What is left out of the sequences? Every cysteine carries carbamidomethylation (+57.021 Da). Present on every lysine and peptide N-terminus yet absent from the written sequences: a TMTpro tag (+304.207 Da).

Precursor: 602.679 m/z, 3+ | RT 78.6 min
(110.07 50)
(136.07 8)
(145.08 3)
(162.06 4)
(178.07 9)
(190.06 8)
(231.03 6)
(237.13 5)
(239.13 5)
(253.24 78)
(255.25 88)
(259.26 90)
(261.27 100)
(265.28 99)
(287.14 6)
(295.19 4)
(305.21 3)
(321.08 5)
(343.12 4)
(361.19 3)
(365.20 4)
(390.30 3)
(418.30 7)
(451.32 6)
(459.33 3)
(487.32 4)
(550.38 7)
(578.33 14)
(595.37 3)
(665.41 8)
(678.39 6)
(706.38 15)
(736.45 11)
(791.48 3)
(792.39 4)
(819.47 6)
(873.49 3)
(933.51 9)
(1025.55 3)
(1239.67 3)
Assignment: LCQLNHADVK
Estimated probability: 99%
Modifications: only the fixed ones
Monoisotopic mass: 1805.0115 Da
Intensity explained: 21%
Measured neutral mass: 1805.015 Da
Order not shown by the fragments: none
Explained peaks:
- 110.07: immonium H
- 706.38: b3
- 578.33: b2
- 736.45: y4
- 933.51: b5
- 665.41: y3
- 550.38: y2
- 418.30: b1
- 819.47: b4
- 451.32: y1
- 678.39: a3
- 390.30: a1
- 305.21: whole tag

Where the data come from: The sample was obtained from Cricetulus griseus. Recorded for this sample: run type: fraction series; strain: CHO-K1 GS; material: cells; extract: tryptic peptides, high pH reversed-phase fraction; fraction: fraction 3. Protease used: trypsin. Acquisition instrument: timsTOF Pro.